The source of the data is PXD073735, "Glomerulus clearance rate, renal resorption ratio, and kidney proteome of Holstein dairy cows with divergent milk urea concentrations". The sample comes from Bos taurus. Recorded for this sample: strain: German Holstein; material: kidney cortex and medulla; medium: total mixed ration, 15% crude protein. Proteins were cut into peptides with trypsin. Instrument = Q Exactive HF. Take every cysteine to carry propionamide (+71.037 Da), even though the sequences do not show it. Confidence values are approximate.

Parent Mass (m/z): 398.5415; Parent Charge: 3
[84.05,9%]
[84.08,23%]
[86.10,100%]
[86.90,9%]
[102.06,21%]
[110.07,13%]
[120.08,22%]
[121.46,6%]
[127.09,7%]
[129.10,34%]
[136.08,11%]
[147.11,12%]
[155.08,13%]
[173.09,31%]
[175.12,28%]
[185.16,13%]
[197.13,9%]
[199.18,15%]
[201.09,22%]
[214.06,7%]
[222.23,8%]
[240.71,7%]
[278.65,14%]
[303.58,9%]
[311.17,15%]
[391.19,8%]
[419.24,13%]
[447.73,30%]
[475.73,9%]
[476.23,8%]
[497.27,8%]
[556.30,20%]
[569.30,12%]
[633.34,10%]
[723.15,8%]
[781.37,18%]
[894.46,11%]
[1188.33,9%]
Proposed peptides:
1) AEVLD[Dehydrated]GAHLMR (confidence 0.85)
Modifications: dehydration on D5
Chemical formula: C51H84N16O15S
Calculated mass: 1192.6023 Da
Explained intensity: 56%
Cleavages seen: 6 of 10
Source protein: gamma-butyrobetaine dioxygenase (BBOX1, F1N4U6)
Taxon: Bos taurus
Measured neutral mass: 1192.603 Da
Order not fixed by the main ion series: A1-E2, D5-A7, L9-M10
Peak identities:
ion	m/z
Imm-L/I	86.10
a2	173.09
y8(2+)	447.73
y1	175.12
b2	201.09
Imm-E	102.06
y4	556.30
y7	781.37
y4(2+)	278.65
y3	419.24
Imm-H	110.07
y8	894.46
Imm-E-18	84.05
y7(2+)	391.19
y9(2+)	497.27